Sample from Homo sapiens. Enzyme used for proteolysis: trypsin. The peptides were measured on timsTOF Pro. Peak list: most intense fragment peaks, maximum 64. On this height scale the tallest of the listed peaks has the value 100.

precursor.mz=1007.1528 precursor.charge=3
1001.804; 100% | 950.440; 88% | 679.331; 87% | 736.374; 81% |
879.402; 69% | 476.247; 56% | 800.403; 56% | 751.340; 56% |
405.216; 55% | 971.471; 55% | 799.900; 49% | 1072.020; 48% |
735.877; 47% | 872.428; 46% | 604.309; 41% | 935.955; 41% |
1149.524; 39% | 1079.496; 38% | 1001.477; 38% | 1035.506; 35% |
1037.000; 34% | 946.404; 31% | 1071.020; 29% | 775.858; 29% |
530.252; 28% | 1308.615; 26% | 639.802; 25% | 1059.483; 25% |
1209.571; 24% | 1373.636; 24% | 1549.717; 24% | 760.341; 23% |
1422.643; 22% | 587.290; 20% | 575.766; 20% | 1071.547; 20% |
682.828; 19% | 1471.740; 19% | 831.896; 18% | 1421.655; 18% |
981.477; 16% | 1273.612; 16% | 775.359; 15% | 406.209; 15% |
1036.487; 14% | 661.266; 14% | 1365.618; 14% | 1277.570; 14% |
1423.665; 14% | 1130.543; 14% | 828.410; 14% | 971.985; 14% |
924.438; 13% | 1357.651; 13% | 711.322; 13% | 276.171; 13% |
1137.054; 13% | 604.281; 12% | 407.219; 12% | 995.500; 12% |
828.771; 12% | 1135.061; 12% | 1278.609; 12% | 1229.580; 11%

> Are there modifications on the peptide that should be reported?
Yes. Modification list: oxidation on M23.

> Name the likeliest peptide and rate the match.
HHQEEVGELLGQIQGSGAAQAQM[Oxidation]QAETR (confidence 0.99)

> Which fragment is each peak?
276.171: y2 | 405.216: y3 | 476.247: y4 | 530.252: b9 2+ | 604.309: y5 | 661.266: b5 | 679.331: b12 2+ | 682.828: y13 2+ | 711.322: y14 2+ | 735.877: b13 2+ | 736.374: b13 2+ isotope | 751.340: y6 | 760.341: b6 | 775.359: y15 2+ | 799.900: b14 2+ | 800.403: b14 2+ isotope | 828.410: b15 2+ | 831.896: y16 2+ | 879.402: y7 | 924.438: y18 2+ | 935.955: b18 2+ | 946.404: b8 | 950.440: y8 | 971.471: b19 2+ | 971.985: y19-H2O 2+ | 1001.477: precursor-NH3 3+ | 1001.804: precursor-NH3 3+ isotope | 1035.506: b20 2+ | 1059.483: b9 | 1071.020: b21 2+ | 1130.543: y22 2+ | 1135.061: b22 2+ | 1149.524: y10 | 1229.580: b11 | 1277.570: y12 | 1357.651: b12 | 1421.655: y14 | 1549.717: y15

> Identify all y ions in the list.
y2, y3, y4, y5, y6, y7, y8, y10, y12, y13, y14, y15, y16, y18 and y22.